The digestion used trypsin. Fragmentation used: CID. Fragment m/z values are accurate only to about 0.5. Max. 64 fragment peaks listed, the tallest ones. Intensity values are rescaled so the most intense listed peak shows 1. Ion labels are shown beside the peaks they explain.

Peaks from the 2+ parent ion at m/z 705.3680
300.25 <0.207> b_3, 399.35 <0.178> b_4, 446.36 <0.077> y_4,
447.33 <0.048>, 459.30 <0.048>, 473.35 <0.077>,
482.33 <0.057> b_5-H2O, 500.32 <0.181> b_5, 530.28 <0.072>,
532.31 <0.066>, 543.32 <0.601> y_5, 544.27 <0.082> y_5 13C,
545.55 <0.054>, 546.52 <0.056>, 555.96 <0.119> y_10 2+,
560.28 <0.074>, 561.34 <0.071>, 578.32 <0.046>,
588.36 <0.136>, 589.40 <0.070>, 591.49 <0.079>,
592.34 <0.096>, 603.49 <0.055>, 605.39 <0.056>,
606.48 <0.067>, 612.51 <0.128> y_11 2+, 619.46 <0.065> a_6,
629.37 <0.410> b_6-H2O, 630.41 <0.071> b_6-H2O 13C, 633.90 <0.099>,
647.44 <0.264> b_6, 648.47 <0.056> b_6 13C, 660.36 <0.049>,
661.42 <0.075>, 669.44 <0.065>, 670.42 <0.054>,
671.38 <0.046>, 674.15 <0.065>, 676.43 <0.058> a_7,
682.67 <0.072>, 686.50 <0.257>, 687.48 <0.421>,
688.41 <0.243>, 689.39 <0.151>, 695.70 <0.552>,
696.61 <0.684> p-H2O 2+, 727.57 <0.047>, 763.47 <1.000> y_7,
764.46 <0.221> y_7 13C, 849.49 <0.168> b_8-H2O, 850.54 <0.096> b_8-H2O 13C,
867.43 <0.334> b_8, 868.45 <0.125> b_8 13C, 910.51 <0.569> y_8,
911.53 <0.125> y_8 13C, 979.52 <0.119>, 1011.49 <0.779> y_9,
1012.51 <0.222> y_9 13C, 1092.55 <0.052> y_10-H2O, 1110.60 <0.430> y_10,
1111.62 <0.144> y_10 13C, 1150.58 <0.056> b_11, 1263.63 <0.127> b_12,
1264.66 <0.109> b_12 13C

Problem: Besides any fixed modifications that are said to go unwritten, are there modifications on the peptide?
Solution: Negative.

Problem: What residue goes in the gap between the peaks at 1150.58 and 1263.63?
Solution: The gap comes to 113.05. The residue that fits is leucine or isoleucine (L/I), residue mass 113.08.

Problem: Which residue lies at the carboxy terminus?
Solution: Lysine, written K.

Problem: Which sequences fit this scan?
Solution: DAIVTFGYPDAIK, probability 99%